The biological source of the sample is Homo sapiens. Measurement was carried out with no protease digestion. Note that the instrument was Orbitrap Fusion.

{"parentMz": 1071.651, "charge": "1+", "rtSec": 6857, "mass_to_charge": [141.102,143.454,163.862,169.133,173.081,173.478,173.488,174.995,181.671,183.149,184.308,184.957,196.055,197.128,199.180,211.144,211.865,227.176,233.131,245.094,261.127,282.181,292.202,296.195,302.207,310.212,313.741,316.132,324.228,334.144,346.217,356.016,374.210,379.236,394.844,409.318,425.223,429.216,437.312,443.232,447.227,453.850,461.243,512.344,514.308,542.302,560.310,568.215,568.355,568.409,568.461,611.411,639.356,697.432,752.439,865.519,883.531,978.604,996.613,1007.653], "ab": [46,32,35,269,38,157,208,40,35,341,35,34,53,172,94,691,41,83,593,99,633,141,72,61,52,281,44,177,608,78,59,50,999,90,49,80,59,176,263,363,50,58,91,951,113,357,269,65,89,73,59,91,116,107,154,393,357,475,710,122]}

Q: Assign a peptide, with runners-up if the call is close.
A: M(+15.99)LLSVPLLLG, near certain

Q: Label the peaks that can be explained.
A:
374.21	b3
512.34	y5
996.61	b9
211.14	int. PL
261.13	b2
324.23	int. PLL
233.13	a2
978.60	b9-H2O
865.52	b8-H2O
883.53	b8
542.30	b5-H2O
183.15	int. PL-CO
310.21	b3-CH4SO
560.31	b5
437.31	int. PLLL
197.13	b2-CH4SO
752.44	b7-H2O
1007.65	parent-CH4SO
639.36	b6-H2O
199.18	int. LL-CO
611.41	y6
461.24	b4
227.18	int. LL
346.22	a3
302.21	y3

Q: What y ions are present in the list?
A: y3, y5 and y6.

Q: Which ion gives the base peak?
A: The peak at m/z 374.210 is assigned to b3, which represents the first 3 residues (MLL), charge 1+.